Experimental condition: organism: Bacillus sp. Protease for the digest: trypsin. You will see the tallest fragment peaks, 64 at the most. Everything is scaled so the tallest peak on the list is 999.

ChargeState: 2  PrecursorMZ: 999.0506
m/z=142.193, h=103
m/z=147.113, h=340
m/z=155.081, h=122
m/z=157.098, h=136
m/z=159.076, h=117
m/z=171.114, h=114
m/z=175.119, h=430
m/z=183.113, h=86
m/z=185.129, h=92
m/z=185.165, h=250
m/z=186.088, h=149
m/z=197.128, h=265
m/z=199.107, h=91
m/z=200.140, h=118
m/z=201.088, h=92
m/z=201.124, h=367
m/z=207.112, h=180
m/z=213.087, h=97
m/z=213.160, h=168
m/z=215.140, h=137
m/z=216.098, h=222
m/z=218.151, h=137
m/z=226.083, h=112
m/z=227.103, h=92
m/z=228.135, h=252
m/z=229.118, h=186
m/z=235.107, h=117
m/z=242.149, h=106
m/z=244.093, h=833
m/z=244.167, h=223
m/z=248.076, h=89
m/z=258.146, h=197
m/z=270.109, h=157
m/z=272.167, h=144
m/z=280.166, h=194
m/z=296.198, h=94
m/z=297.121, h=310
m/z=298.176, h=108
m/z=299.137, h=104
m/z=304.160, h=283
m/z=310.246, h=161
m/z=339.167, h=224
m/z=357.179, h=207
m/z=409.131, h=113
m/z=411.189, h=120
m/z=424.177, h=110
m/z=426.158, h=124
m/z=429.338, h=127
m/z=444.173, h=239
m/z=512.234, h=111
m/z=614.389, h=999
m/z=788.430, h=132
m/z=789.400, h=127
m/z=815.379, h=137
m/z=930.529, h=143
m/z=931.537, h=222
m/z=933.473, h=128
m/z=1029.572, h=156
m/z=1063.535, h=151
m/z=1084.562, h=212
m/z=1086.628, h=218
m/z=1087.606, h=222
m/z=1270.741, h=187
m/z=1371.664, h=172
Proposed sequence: EANELGILAGVTTNPSLVAK (prob. 90%)
Mods: none | Precursor error: +1.3 ppm | Precursor neutral mass: 1996.087 Da
Assignments:
y6: 614.389
y2-NH3: 201.124
y1: 147.113
b3-H2O: 297.121
int AGV: 228.135
b4: 444.173
int NEL-H2O: 339.167
y11: 1086.628
int NEL: 357.179
int GVT: 258.146
int PSL-H2O: 280.166
y13: 1270.741
y9: 930.529
y2: 218.151
b4-H2O: 426.158
y2-H2O: 200.140
int PSL: 298.176
int LAG: 242.149
int NPS: 299.137
b2: 201.088